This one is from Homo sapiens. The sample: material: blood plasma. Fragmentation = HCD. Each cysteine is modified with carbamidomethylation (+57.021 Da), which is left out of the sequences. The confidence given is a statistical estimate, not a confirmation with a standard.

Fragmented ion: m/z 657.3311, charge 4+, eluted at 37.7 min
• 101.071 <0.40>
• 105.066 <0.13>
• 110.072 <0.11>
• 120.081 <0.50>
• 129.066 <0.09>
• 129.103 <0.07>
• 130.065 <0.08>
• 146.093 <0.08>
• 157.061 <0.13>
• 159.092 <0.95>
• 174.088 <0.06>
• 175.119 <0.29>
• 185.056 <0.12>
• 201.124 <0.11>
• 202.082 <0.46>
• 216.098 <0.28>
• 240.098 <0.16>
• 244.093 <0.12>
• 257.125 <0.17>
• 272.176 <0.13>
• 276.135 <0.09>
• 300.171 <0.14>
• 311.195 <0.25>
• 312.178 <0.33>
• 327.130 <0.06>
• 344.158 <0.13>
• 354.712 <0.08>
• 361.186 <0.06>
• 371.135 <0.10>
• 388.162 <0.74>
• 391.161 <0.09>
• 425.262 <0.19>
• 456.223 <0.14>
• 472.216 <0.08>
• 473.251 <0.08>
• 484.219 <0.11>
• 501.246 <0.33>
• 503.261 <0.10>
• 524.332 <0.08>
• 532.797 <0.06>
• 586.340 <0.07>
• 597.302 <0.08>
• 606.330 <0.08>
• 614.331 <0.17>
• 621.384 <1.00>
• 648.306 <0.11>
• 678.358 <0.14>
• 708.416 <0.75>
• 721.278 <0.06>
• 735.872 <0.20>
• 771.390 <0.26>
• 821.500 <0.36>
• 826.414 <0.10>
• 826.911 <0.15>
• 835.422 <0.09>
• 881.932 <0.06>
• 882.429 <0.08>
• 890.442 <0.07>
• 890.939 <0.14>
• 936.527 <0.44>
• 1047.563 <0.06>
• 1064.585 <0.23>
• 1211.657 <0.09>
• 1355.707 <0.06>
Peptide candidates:
1. SNWLLSQQQADGSFQDLSPVIHR [99%]
Modifications: none; Chemical formula: C115H176N34O37; Calculated monoisotopic mass: 2625.2936 Da; Share of listed intensity explained: 89%; Backbone bonds with an ion: 18 of 22; From protein: Complement C4-B (C4B, P0C0L5); Residues: 1104-1126; Taxon: Homo sapiens; Measured neutral mass: 2625.295 Da; Residues whose order the peaks leave open: S1-N2, S6-Q8, G12-S13
Peaks accounted for: 175.119 [y1] | 312.178 [y2] | 425.262 [y3] | 524.332 [y4] | 621.384 [y5] | 311.195 [y5 2+] | 708.416 [y6] | 354.712 [y6 2+] | 821.500 [y7] | 936.527 [y8] | 1064.585 [y9] | 532.797 [y9 2+] | 1211.657 [y10] | 606.330 [y10 2+] | 1355.707 [y12] | 678.358 [y12 2+] | 735.872 [y13 2+] | 771.390 [y14 2+] | 835.422 [y15 2+] | 202.082 [b2] | 388.162 [b3] | 501.246 [b4] | 614.331 [b5] | 1047.563 [y9-NH3] | 826.414 [y15-H2O 2+] | 826.911 [y15-NH3 2+] | 890.442 [y16-H2O 2+] | 890.939 [y16-NH3 2+] | 185.056 [b2-NH3] | 371.135 [b3-NH3] | 484.219 [b4-NH3] | 597.302 [b5-NH3] | 174.088 [a2] | 473.251 [a4] | 201.124 [int(LS)] | 216.098 [int(SQ)] | 244.093 [int(QD)] | 257.125 [int(QQ)] | 272.176 [int(WL-CO)] | 276.135 [int(FQ)] | 300.171 [int(WL)] | 344.158 [int(SQQ)] | 391.161 [int(FQD)] | 456.223 [int(QQQA)] | 472.216 [int(SQQQ)] | 101.071 [immonium Q] | 110.072 [immonium H] | 120.081 [immonium F] | 159.092 [immonium W]